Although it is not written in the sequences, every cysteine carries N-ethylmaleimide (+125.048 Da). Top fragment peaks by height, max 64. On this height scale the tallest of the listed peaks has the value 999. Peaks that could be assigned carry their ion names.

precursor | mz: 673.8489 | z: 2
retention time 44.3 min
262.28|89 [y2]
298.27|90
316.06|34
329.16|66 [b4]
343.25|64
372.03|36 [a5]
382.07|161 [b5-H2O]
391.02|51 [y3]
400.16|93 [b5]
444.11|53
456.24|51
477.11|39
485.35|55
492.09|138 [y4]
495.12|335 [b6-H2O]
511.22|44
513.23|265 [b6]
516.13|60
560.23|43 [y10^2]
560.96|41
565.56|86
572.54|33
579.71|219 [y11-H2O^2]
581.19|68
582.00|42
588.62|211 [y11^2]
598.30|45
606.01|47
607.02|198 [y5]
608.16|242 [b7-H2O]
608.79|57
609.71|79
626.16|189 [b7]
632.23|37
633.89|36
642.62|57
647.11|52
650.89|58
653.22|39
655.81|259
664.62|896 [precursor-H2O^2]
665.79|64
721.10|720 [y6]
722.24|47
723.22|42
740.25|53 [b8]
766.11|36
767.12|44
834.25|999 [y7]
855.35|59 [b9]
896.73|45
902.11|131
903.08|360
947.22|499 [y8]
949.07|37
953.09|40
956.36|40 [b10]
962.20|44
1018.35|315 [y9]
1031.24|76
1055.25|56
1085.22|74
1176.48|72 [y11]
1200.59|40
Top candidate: GIGTAILNDTESR (confidence 99%)
Calculated mass: 1345.6838 Da
Intensity explained: 69%
Bonds covered: 10 of 12

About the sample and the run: Cleavage enzyme: trypsin. Fragment spectra were generated by CID and measured on Orbitrap Fusion Lumos. Expect fragment mass errors of up to 0.5 m/z.